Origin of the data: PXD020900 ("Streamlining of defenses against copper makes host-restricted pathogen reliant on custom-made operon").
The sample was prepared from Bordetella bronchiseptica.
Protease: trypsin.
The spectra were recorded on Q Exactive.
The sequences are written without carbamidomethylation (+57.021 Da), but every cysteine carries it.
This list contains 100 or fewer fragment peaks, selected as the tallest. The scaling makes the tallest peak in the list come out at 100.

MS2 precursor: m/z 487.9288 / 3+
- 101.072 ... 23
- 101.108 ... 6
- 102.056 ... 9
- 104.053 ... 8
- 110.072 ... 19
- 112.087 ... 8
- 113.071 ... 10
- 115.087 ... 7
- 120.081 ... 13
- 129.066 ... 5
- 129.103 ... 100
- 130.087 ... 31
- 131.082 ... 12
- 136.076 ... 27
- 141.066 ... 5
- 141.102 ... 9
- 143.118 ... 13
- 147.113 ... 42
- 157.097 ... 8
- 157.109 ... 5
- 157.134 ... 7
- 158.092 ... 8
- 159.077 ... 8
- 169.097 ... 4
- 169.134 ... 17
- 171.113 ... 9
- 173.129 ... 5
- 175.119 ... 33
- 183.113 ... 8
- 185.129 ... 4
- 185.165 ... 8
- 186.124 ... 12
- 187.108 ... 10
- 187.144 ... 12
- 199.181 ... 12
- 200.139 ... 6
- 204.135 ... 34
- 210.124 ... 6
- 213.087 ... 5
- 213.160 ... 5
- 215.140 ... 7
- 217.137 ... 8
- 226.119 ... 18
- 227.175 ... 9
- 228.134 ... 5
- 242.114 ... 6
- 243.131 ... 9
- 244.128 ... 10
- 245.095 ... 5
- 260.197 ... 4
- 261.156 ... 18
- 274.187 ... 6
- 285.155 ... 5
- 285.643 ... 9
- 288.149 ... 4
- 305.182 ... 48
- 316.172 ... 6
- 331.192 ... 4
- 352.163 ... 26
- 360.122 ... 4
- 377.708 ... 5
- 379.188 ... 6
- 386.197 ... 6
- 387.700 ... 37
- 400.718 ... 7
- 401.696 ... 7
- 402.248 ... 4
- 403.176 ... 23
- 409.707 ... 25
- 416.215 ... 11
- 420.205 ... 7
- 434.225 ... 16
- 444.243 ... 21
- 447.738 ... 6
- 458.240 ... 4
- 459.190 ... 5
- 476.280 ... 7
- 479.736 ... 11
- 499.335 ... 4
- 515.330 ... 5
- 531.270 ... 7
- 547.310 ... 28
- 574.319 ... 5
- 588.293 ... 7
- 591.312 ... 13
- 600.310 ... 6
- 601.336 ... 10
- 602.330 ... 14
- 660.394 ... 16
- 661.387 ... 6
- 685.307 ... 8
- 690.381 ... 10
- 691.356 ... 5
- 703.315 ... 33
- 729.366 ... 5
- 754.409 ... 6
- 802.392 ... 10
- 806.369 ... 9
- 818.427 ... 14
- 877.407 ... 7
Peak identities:
y1+ +K 147.113
y2+ +G 204.135
y3+ +T 305.182
y4+ +E 434.225
y5+ +I 547.310
y6+ +I 660.394
b2+ +RM 288.149
b3+ +D 403.176
b4+ +K 531.270
b5+ +G 588.293
b6+ +D 703.315
b6++ 352.163
b7+ +V 802.392
b7++ 401.696
b8++ +I 458.240
y1-H2O+ 129.103
y1-NH3+ 130.087
y2-H2O+ 186.124
y2-NH3+ 187.108
y4-H2O+ 416.215
b5-H2O++ 285.643
b6-H2O+ 685.307
Imm-K 101.108
Imm-E 102.056
Imm-M 104.053
Imm-R-NH3 112.087
Best hit: RMDKGDVIIETGK
Posterior probability: 99%
Molecular formula: C61H108N18O21S
Monoisotopic mass: 1460.7657 Da
Mass error: -0.8 ppm
Bonds covered: 11 of 12
From protein: Transcription termination/antitermination protein NusA (nusA, A0ABR4RBE2)
Position in protein: 147-159
Species: Bordetella bronchiseptica
Precursor neutral mass: 1460.765 Da